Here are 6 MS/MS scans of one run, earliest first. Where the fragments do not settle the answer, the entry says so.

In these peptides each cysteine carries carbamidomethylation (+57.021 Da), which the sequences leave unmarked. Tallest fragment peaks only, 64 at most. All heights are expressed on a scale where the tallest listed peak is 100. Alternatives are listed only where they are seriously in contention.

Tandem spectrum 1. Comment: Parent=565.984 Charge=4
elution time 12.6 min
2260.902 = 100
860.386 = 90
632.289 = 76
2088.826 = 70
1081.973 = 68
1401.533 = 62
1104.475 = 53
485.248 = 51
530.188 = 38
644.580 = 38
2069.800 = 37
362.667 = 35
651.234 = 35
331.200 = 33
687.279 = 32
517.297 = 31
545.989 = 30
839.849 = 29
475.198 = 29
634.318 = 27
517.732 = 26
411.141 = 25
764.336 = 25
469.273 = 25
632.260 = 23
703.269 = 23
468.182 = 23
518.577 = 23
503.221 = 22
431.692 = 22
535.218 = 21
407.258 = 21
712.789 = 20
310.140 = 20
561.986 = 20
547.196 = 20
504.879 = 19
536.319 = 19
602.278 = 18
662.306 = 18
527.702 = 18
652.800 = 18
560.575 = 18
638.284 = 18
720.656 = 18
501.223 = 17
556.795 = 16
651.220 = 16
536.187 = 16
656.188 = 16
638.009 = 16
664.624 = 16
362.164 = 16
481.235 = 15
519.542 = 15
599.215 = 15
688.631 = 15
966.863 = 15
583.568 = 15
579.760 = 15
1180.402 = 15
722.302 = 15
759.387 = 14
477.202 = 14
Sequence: TASRS(ph)PASCHEHPMADDPSK (60%) or TAS(ph)RSPASCHEHPMADDPSK (15%) or T(ph)ASRSPASCHEHPMADDPSK (10%)
The site of the modification is ambiguous.
From protein: Oxysterol-binding protein-related protein 10 (OSBPL10, Q9BXB5) | Position in protein: 503-522 | Observed mass: 2259.907 Da
Annotated peaks under the best match:
2260.902 = 100 p
860.386 = 90 y8
632.289 = 76 y6
2088.826 = 70 y18
1081.973 = 68 ?
1401.533 = 62 b12
1104.475 = 53 ?
485.248 = 51 b5-H3PO4
530.188 = 38 PMADD internal
644.580 = 38 ?
2069.800 = 37 ?
362.667 = 35 ?
651.234 = 35 ?
331.200 = 33 y3
687.279 = 32 ?
517.297 = 31 ?
545.989 = 30 ?
839.849 = 29 y15++
475.198 = 29 y12+++
634.318 = 27 ?
517.732 = 26 ?
411.141 = 25 SRS(ph) internal
764.336 = 25 ?
469.273 = 25 ?
632.260 = 23 ?
703.269 = 23 ?
468.182 = 23 ?
518.577 = 23 ?
503.221 = 22 ?
431.692 = 22 ?
535.218 = 21 ?
407.258 = 21 ?
712.789 = 20 ?
310.140 = 20 ?
561.986 = 20 ?
547.196 = 20 ?
504.879 = 19 ?
536.319 = 19 ?
602.278 = 18 ?
662.306 = 18 ?
527.702 = 18 ?
652.800 = 18 ?
560.575 = 18 ?
638.284 = 18 ?
720.656 = 18 ?
501.223 = 17 HEHP internal
556.795 = 16 ?
651.220 = 16 ?
536.187 = 16 ?
656.188 = 16 ?
638.009 = 16 ?
664.624 = 16 ?
362.164 = 16 ?
481.235 = 15 ?
519.542 = 15 ?
599.215 = 15 ?
688.631 = 15 ?
966.863 = 15 ?
583.568 = 15 ?
579.760 = 15 ?
1180.402 = 15 ?
722.302 = 15 ?
759.387 = 14 ?
477.202 = 14 ?

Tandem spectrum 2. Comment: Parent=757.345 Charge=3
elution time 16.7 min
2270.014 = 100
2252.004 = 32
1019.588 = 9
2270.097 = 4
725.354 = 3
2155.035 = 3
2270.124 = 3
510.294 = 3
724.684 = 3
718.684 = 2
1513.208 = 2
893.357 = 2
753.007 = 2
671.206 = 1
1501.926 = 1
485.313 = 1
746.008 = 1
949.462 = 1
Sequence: EEDCHS(ph)PTSKPPKPDQPLK (45%) or EEDCHSPTS(ph)KPPKPDQPLK (10%)
The site of the modification is ambiguous.
Observed mass: 2269.013 Da
Annotated peaks under the best match:
2270.014 = 100 p
2252.004 = 32 ?
1019.588 = 9 y9
2270.097 = 4 ?
725.354 = 3 ?
2155.035 = 3 ?
2270.124 = 3 ?
510.294 = 3 y9++
724.684 = 3 p-H3PO4+++
718.684 = 2 ?
1513.208 = 2 ?
893.357 = 2 b15++
753.007 = 2 ?
671.206 = 1 b5
1501.926 = 1 ?
485.313 = 1 y4
746.008 = 1 ?
949.462 = 1 ?

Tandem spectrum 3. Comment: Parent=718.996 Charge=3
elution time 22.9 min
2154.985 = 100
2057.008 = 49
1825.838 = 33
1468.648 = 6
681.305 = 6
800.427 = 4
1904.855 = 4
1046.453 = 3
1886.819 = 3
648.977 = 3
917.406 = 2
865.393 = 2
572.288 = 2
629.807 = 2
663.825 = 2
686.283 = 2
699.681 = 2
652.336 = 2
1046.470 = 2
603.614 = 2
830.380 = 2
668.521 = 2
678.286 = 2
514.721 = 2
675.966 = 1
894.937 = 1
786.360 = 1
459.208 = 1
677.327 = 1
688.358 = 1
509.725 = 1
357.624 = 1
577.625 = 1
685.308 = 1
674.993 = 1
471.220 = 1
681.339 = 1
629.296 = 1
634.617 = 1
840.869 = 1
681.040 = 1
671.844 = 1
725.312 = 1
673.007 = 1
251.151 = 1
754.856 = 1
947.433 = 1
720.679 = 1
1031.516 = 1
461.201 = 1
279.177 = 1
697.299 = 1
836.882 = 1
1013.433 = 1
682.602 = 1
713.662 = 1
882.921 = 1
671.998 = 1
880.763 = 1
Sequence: LHQVVETS(ph)HEDLPASQER (45%) or LHQVVET(ph)SHEDLPASQER (15%)
The site of the modification is ambiguous.
Observed mass: 2153.966 Da
Annotated peaks under the best match:
2154.985 = 100 p
2057.008 = 49 ?
1825.838 = 33 ?
1468.648 = 6 b12
681.305 = 6 y17+++
800.427 = 4 y7
1904.855 = 4 y16
1046.453 = 3 ?
1886.819 = 3 y16-H2O
648.977 = 3 ?
917.406 = 2 b16-H2O++
865.393 = 2 ?
572.288 = 2 y5-H2O
629.807 = 2 ?
663.825 = 2 ?
686.283 = 2 ?
699.681 = 2 ?
652.336 = 2 ?
1046.470 = 2 ?
603.614 = 2 ?
830.380 = 2 ?
668.521 = 2 ?
678.286 = 2 b11++
514.721 = 2 ?
675.966 = 1 ?
894.937 = 1 ?
786.360 = 1 ?
459.208 = 1 ?
677.327 = 1 ?
688.358 = 1 ?
509.725 = 1 ?
357.624 = 1 ?
577.625 = 1 ?
685.308 = 1 ?
674.993 = 1 ?
471.220 = 1 ?
681.339 = 1 ?
629.296 = 1 b11-H3PO4++
634.617 = 1 ?
840.869 = 1 ?
681.040 = 1 ?
671.844 = 1 ?
725.312 = 1 y12++
673.007 = 1 ?
251.151 = 1 b2
754.856 = 1 ?
947.433 = 1 ?
720.679 = 1 ?
1031.516 = 1 ?
461.201 = 1 ?
279.177 = 1 ?
697.299 = 1 ?
836.882 = 1 ?
1013.433 = 1 ?
682.602 = 1 ?
713.662 = 1 ?
882.921 = 1 ?
671.998 = 1 ?
880.763 = 1 ?

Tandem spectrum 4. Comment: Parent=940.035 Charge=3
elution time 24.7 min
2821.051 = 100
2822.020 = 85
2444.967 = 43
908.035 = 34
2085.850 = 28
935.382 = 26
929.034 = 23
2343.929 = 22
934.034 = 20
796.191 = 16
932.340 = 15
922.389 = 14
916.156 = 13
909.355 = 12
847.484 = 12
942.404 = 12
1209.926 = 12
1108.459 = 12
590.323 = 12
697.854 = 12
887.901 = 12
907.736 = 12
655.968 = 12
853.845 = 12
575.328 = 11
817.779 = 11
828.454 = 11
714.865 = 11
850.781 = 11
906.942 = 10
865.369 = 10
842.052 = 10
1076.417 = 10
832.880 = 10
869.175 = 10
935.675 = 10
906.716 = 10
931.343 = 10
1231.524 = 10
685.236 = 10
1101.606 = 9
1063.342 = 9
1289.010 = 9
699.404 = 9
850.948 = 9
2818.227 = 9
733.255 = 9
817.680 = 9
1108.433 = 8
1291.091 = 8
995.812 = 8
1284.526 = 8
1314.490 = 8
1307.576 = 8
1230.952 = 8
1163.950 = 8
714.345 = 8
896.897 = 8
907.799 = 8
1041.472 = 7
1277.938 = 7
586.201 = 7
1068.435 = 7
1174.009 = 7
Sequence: DEETEESEYDSEHENS(ph)EPVTNIR (70%) or DEETEESEY(ph)DSEHENSEPVTNIR (10%) or DEETEESEYDS(ph)EHENSEPVTNIR (10%)
The site of the modification is ambiguous.
From protein: Pericentriolar material 1 protein (PCM1, Q15154) | Position in protein: 527-549 | Observed mass: 2817.083 Da
Annotated peaks under the best match:
2821.051 = 100 ?
2822.020 = 85 ?
2444.967 = 43 y20
908.035 = 34 ?
2085.850 = 28 y17
935.382 = 26 y15++
929.034 = 23 ?
2343.929 = 22 y19
934.034 = 20 p-H2O+++
796.191 = 16 ?
932.340 = 15 ?
922.389 = 14 ?
916.156 = 13 ?
909.355 = 12 ?
847.484 = 12 ?
942.404 = 12 ?
1209.926 = 12 ?
1108.459 = 12 ?
590.323 = 12 ?
697.854 = 12 ?
887.901 = 12 ?
907.736 = 12 ?
655.968 = 12 ?
853.845 = 12 y14++
575.328 = 11 ?
817.779 = 11 ?
828.454 = 11 y7
714.865 = 11 ?
850.781 = 11 ?
906.942 = 10 ?
865.369 = 10 ?
842.052 = 10 ?
1076.417 = 10 ?
832.880 = 10 ?
869.175 = 10 ?
935.675 = 10 ?
906.716 = 10 ?
931.343 = 10 ?
1231.524 = 10 ?
685.236 = 10 ?
1101.606 = 9 ?
1063.342 = 9 ?
1289.010 = 9 ?
699.404 = 9 y6
850.948 = 9 ?
2818.227 = 9 ?
733.255 = 9 b6
817.680 = 9 ?
1108.433 = 8 ?
1291.091 = 8 ?
995.812 = 8 b16++
1284.526 = 8 ?
1314.490 = 8 ?
1307.576 = 8 ?
1230.952 = 8 ?
1163.950 = 8 y19-NH3++
714.345 = 8 ?
896.897 = 8 ?
907.799 = 8 ?
1041.472 = 7 ?
1277.938 = 7 ?
586.201 = 7 b5-H2O
1068.435 = 7 ?
1174.009 = 7 y20-H3PO4++

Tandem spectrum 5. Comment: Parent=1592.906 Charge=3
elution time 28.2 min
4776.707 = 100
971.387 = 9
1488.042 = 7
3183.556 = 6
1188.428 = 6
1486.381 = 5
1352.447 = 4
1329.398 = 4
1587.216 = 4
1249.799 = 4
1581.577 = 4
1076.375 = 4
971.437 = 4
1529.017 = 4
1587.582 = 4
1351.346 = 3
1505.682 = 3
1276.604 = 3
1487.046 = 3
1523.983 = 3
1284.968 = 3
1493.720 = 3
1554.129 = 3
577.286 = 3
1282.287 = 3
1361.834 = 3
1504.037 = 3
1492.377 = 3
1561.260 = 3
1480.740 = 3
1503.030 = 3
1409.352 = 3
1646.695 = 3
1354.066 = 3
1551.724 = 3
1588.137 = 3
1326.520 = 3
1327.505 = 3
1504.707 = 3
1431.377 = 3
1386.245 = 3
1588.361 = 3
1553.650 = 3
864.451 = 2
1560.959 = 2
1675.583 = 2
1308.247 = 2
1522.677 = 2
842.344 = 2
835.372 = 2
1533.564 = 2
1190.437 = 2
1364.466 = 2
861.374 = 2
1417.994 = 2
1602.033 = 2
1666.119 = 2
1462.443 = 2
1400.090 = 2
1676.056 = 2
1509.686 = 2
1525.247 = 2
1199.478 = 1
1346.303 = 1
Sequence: VEEEPEEEPEETAEDTTEDT(ph)EQDEDEEMDVGT(ph)DEEEETAK (40%) or VEEEPEEEPEETAEDT(ph)TEDTEQDEDEEMDVGT(ph)DEEEETAK (10%) or VEEEPEEEPEETAEDTT(ph)EDTEQDEDEEMDVGT(ph)DEEEETAK (10%)
The site of the modification is ambiguous.
Observed mass: 4775.696 Da
Annotated peaks under the best match:
4776.707 = 100 p
971.387 = 9 b8
1488.042 = 7 ?
3183.556 = 6 ?
1188.428 = 6 y10
1486.381 = 5 ?
1352.447 = 4 y22++
1329.398 = 4 ?
1587.216 = 4 p-NH3+++
1249.799 = 4 ?
1581.577 = 4 ?
1076.375 = 4 ?
971.437 = 4 ?
1529.017 = 4 ?
1587.582 = 4 ?
1351.346 = 3 ?
1505.682 = 3 ?
1276.604 = 3 ?
1487.046 = 3 ?
1523.983 = 3 ?
1284.968 = 3 ?
1493.720 = 3 ?
1554.129 = 3 ?
577.286 = 3 y5
1282.287 = 3 ?
1361.834 = 3 ?
1504.037 = 3 ?
1492.377 = 3 ?
1561.260 = 3 ?
1480.740 = 3 ?
1503.030 = 3 ?
1409.352 = 3 ?
1646.695 = 3 ?
1354.066 = 3 ?
1551.724 = 3 ?
1588.137 = 3 ?
1326.520 = 3 b11
1327.505 = 3 ?
1504.707 = 3 ?
1431.377 = 3 ?
1386.245 = 3 ?
1588.361 = 3 ?
1553.650 = 3 ?
864.451 = 2 ?
1560.959 = 2 ?
1675.583 = 2 y28++
1308.247 = 2 ?
1522.677 = 2 ?
842.344 = 2 b7
835.372 = 2 y7
1533.564 = 2 y13
1190.437 = 2 ?
1364.466 = 2 ?
861.374 = 2 ?
1417.994 = 2 ?
1602.033 = 2 ?
1666.119 = 2 ?
1462.443 = 2 ?
1400.090 = 2 ?
1676.056 = 2 ?
1509.686 = 2 ?
1525.247 = 2 ?
1199.478 = 1 ?
1346.303 = 1 ?

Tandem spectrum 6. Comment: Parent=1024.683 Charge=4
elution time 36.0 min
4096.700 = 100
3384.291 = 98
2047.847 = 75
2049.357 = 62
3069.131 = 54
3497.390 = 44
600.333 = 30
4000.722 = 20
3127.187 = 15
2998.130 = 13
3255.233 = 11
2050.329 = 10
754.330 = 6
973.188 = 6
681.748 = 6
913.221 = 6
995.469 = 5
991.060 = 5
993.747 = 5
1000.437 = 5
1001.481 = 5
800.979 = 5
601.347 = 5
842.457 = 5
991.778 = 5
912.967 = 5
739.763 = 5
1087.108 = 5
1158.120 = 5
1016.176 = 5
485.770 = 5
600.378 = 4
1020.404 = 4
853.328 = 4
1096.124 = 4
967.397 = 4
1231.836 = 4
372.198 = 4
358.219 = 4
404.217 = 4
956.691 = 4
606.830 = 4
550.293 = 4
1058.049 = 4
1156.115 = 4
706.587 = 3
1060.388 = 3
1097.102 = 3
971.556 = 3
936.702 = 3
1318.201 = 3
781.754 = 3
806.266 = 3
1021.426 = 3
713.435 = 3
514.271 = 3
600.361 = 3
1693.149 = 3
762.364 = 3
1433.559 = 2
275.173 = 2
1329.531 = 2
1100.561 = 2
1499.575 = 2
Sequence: LKNGFPHPEPDCNPS(ph)EAASEESNS(ph)EIEQEIPVEQK (15%) or LKNGFPHPEPDCNPS(ph)EAASEES(ph)NSEIEQEIPVEQK (15%) or LKNGFPHPEPDCNPS(ph)EAAS(ph)EESNSEIEQEIPVEQK (10%) or LKNGFPHPEPDCNPSEAAS(ph)EESNS(ph)EIEQEIPVEQK (5%)
The site of the modification is ambiguous.
Observed mass: 4094.703 Da
Annotated peaks under the best match:
4096.700 = 100 ?
3384.291 = 98 ?
2047.847 = 75 ?
2049.357 = 62 ?
3069.131 = 54 ?
3497.390 = 44 ?
600.333 = 30 y5
4000.722 = 20 ?
3127.187 = 15 ?
2998.130 = 13 ?
3255.233 = 11 ?
2050.329 = 10 ?
754.330 = 6 ?
973.188 = 6 ?
681.748 = 6 ?
913.221 = 6 ?
995.469 = 5 ?
991.060 = 5 ?
993.747 = 5 ?
1000.437 = 5 ?
1001.481 = 5 ?
800.979 = 5 ?
601.347 = 5 ?
842.457 = 5 y7
991.778 = 5 ?
912.967 = 5 ?
739.763 = 5 ?
1087.108 = 5 ?
1158.120 = 5 ?
1016.176 = 5 ?
485.770 = 5 y8++
600.378 = 4 ?
1020.404 = 4 ?
853.328 = 4 ?
1096.124 = 4 ?
967.397 = 4 ?
1231.836 = 4 ?
372.198 = 4 ?
358.219 = 4 ?
404.217 = 4 y3
956.691 = 4 ?
606.830 = 4 y10++
550.293 = 4 y9++
1058.049 = 4 ?
1156.115 = 4 ?
706.587 = 3 ?
1060.388 = 3 ?
1097.102 = 3 ?
971.556 = 3 ?
936.702 = 3 ?
1318.201 = 3 ?
781.754 = 3 ?
806.266 = 3 ?
1021.426 = 3 b18++
713.435 = 3 y6
514.271 = 3 ?
600.361 = 3 ?
1693.149 = 3 ?
762.364 = 3 ?
1433.559 = 2 b25-H2O++
275.173 = 2 y2
1329.531 = 2 ?
1100.561 = 2 b10-NH3
1499.575 = 2 ?

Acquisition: Derived from Homo sapiens. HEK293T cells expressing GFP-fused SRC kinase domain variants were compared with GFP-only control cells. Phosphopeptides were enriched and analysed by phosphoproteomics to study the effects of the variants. Sample details: strain: HEK293T; material: cell lysate; extract: TiO2 phosphopeptide enrichment. The proteins underwent trypsin digestion.